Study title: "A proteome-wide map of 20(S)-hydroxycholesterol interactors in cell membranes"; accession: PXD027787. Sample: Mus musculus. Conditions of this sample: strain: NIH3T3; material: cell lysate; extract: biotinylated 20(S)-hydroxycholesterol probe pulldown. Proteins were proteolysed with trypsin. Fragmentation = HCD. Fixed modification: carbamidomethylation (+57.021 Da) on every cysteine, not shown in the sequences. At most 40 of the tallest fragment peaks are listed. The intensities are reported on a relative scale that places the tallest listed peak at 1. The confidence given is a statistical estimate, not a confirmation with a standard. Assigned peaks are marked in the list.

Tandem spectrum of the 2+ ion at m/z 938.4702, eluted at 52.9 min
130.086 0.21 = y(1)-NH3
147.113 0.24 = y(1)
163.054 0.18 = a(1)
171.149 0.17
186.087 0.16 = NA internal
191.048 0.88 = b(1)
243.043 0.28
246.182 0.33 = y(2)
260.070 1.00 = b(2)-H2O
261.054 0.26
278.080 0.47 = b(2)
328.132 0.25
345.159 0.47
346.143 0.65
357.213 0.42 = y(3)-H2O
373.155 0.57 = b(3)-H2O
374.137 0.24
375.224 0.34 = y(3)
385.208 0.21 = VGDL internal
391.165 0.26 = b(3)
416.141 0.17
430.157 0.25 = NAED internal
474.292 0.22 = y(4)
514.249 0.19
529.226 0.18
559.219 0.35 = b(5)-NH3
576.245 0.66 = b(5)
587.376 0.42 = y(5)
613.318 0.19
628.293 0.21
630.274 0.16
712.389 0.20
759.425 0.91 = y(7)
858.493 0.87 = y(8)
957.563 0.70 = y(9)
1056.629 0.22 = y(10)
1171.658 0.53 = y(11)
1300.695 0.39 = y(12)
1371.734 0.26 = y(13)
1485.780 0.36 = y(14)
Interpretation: [Carbamyl]-M[Oxidation]SINAEDVVVGDLVEVK
Assignment confidence: 90%
Modified residues: carbamylation on the N-terminus and oxidation on M1; Formula: C79H134N20O30S; Monoisotopic mass: 1874.9295 Da; Share of listed intensity explained: 76%; Bonds covered: 15 of 16; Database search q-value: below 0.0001; Protein: Sodium/potassium-transporting ATPase subunit alpha-1 (Atp1a1, Q8VDN2); Order not shown by the fragments: G11-D12